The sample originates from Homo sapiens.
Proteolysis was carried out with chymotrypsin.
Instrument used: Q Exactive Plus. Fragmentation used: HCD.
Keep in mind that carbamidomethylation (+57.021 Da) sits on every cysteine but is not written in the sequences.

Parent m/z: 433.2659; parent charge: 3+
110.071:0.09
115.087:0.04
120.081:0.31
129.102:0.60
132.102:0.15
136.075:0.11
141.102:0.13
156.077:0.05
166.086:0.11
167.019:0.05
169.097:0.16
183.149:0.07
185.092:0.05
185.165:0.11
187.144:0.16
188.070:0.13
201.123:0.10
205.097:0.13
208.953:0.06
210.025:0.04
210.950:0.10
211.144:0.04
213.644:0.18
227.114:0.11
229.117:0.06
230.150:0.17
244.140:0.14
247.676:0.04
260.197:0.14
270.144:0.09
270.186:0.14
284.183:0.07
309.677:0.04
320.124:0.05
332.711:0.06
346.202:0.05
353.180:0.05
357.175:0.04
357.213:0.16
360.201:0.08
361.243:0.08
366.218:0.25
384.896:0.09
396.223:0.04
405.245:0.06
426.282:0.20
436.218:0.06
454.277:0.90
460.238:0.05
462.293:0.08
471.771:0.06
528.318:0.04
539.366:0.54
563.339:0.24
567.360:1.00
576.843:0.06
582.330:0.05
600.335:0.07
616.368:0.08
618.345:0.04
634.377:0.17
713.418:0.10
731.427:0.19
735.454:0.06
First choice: SRPLLPATTTKL
Certainty: 0.99
Monoisotopic mass: 1296.7765 Da; Explained intensity: 61%; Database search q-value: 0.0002; Protein: PH and SEC7 domain-containing protein 3 (PSD3, Q9NYI0); Protein positions: 916-927; Precursor neutral mass: 1296.776 Da
Labelled peaks:
132.102 → y1
141.102 → internal PA-28
169.097 → internal PA
183.149 → internal PL-28
211.144 → internal PL
227.114 → b2-17
230.150 → internal TK
244.140 → b2
260.197 → y2
270.144 → internal PAT
284.183 → b5^2
332.711 → b6^2
357.213 → y7-18^2
361.243 → y3
366.218 → y7^2
426.282 → a4
454.277 → b4
462.293 → y4
539.366 → a5
563.339 → y5
567.360 → b5
600.335 → internal PATTTK
616.368 → y6-18
634.377 → y6
713.418 → y7-18
731.427 → y7
735.454 → b7